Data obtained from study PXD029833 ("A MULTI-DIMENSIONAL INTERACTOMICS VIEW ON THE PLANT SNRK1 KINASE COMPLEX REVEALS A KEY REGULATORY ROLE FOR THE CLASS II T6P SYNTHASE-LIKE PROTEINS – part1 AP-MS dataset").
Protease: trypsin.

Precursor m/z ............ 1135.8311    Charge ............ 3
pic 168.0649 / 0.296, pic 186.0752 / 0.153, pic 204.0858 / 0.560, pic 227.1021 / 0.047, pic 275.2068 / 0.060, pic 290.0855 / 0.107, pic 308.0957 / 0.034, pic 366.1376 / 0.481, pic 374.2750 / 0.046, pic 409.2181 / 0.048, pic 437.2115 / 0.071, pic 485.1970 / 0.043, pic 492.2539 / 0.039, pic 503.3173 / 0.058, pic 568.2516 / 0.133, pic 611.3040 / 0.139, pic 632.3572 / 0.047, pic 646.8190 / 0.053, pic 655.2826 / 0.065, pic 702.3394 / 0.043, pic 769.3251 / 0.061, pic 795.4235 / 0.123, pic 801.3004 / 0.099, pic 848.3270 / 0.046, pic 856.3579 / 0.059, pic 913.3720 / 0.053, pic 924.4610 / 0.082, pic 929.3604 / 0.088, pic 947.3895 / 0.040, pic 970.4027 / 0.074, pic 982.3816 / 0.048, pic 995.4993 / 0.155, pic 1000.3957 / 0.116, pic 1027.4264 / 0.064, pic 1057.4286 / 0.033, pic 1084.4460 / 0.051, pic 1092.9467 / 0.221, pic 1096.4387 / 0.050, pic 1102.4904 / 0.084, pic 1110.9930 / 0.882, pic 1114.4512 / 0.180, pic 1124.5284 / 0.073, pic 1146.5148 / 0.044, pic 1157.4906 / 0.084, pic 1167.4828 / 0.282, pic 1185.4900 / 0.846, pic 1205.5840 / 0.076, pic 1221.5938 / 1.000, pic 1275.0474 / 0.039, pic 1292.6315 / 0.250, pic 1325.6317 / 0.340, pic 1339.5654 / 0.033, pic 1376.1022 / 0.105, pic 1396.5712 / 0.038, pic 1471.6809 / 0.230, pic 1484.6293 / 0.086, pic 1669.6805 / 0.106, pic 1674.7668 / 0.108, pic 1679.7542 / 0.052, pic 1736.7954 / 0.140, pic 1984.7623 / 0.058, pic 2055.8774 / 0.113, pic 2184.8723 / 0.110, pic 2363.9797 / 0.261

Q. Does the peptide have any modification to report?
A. None.

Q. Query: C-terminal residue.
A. K = lysine.

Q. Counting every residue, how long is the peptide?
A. The peptide is 36 residues long.

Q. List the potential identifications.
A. IGEHMSGGSGGGSAPGGGSEGGSDQAPEAEYEEVKK (confidence 99%)

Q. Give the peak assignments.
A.
227.1021 → int PE
275.2068 → y(2)+
374.2750 → y(3)+
409.2181 → a(4)+
437.2115 → b(4)+
485.1970 → int PGGGSE
503.3173 → y(4)+
568.2516 → b(5)+
611.3040 → y(10)++
632.3572 → y(5)+
646.8190 → y(11)++
655.2826 → b(6)+
702.3394 → y(12)-NH3++
769.3251 → b(8)+
795.4235 → y(6)+
856.3579 → b(9)+
913.3720 → b(10)+
924.4610 → y(7)+
970.4027 → b(11)+
995.4993 → y(8)+
1027.4264 → b(12)+
1057.4286 → b(25)++
1092.9467 → b(26)++
1096.4387 → b(13)-H2O+
1102.4904 → y(22)-NH3++
1110.9930 → y(22)++
1114.4512 → b(13)+
1124.5284 → y(9)+
1146.5148 → y(23)++
1157.4906 → a(14)+
1167.4828 → b(14)-H2O+
1185.4900 → b(14)+
1221.5938 → y(10)+
1292.6315 → y(11)+
1339.5654 → b(16)+
1376.1022 → y(30)++
1396.5712 → b(17)+
1669.6805 → b(20)+
1679.7542 → y(15)+
1736.7954 → y(16)+
2184.8723 → b(26)+